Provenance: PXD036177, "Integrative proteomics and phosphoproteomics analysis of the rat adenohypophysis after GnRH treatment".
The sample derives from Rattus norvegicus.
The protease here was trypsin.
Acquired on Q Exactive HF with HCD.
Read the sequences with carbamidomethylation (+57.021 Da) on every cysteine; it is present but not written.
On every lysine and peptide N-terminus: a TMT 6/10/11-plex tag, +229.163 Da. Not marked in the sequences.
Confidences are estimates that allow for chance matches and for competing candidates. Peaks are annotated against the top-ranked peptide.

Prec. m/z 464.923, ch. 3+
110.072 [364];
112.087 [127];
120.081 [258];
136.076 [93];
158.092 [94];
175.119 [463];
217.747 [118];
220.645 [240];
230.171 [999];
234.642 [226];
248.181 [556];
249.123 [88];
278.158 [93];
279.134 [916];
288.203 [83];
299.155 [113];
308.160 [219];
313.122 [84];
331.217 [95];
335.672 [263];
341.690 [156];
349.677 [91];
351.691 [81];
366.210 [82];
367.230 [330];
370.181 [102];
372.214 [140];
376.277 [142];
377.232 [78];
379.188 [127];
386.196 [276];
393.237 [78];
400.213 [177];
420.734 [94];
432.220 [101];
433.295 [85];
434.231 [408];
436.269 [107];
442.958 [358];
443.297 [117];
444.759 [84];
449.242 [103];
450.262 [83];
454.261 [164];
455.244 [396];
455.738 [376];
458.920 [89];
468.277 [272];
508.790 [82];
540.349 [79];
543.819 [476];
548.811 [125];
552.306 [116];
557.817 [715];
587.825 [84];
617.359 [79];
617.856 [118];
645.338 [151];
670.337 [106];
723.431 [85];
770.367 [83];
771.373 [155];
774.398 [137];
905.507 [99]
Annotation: immonium H = 110.072, immonium Y = 136.076, cleaved tag = 230.171, b2(2+) = 234.642, b3(2+) = 278.158, y2 = 279.134, b1 = 331.217, b4(2+) = 335.672, b5-18(2+) = 370.181, b5(2+) = 379.188, b2-18 = 450.262, p-18(3+) = 458.920, b2 = 468.277, b6-18(2+) = 548.811, b6(2+) = 557.817, b4 = 670.337, y4 = 723.431
Ranked matches:
1. THSDSKPY - good, 95%
Mods: only the fixed ones | Intensity explained: 37% | Bond coverage: 6 of 7 | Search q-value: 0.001 | Peptide ends: one end was not made by the enzyme | Order not shown by the fragments: P7-Y8